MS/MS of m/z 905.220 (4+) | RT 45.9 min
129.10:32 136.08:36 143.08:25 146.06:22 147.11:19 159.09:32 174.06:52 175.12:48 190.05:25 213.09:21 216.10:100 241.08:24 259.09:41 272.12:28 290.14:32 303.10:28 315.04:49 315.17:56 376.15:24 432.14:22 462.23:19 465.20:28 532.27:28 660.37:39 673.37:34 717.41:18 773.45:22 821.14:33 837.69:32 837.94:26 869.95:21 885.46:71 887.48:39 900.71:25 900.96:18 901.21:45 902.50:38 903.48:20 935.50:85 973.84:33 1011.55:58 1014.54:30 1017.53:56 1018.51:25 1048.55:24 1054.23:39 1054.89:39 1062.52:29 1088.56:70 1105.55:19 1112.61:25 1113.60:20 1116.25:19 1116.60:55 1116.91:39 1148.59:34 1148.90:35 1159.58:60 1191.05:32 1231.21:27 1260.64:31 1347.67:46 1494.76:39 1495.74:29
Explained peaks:
  175.12 y1
  290.14 y2
  532.27 y4
  660.37 y5
  773.45 y6
  935.50 y24(3+)
  973.84 y25(3+)
  1011.55 y26(3+)
  1054.23 y27(3+)
  1116.25 y28(3+)
  143.08 b2
  272.12 b3
  1148.59 b30(3+)
  900.71 precursor-H2O(4+)
  900.96 precursor-NH3(4+)
  136.08 Imm-Y
  159.09 Imm-W
  901.21 precursor-NH3(4+) iso1
Proposed peptide: AAEWQLDQPSWSGRLRITAKGQMAYIKLEDR (strong, 90%)
Mods: none
Monoisotopic mass: 3616.8573 Da
Backbone bonds with an ion: 11 of 30
Precursor neutral mass: 3616.851 Da
Order not fixed by the main ion series: Q8-Y25, L28-E29

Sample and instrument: Taxon: Homo sapiens. Protein digestion was performed with trypsin. Fragmentation: HCD.